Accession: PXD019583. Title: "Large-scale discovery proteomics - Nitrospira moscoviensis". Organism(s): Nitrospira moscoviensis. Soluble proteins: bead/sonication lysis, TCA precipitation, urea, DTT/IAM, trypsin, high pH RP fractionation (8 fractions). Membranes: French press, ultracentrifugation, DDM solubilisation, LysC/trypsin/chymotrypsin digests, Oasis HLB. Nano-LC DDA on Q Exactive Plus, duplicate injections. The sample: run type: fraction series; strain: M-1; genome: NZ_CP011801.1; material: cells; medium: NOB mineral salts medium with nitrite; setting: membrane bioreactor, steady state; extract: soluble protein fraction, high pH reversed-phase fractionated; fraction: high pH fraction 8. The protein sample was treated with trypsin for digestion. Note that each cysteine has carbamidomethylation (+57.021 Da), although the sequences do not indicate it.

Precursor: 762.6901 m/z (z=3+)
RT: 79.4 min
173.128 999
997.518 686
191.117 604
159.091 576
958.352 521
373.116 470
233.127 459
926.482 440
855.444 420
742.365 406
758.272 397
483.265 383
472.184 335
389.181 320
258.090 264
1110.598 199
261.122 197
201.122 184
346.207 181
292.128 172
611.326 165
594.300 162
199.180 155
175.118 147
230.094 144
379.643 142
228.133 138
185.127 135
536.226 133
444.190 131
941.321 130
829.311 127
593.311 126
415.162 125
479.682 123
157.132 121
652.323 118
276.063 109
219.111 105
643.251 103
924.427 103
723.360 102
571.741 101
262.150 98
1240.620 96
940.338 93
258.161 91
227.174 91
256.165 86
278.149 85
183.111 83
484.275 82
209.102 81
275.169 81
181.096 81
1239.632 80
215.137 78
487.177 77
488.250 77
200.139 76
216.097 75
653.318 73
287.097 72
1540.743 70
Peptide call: AFPCDVGNDAEIAALMQHAQK (confidence 0.99)
Mods: only the fixed ones
Formula: C97H152N28O32S2
Intensity explained: 39%
Protein: Enoyl-[acyl-carrier-protein] reductase [NADH] (fabI, A0A0K2G6S1)
Position in protein: 59-79
Observed mass: 2285.048 Da
Peak identities:
191.12: a2
219.11: b2
256.17: int(IAA)
275.17: y2
287.10: int(GND)
346.21: y3
373.12: int(PCD)
472.18: int(PCDV)
483.27: y4
594.30: y5-NH3
611.33: y5
643.25: int(PCDVGN)
742.37: y6
855.44: y7
926.48: y8
997.52: y9
1110.60: y10
1239.63: y11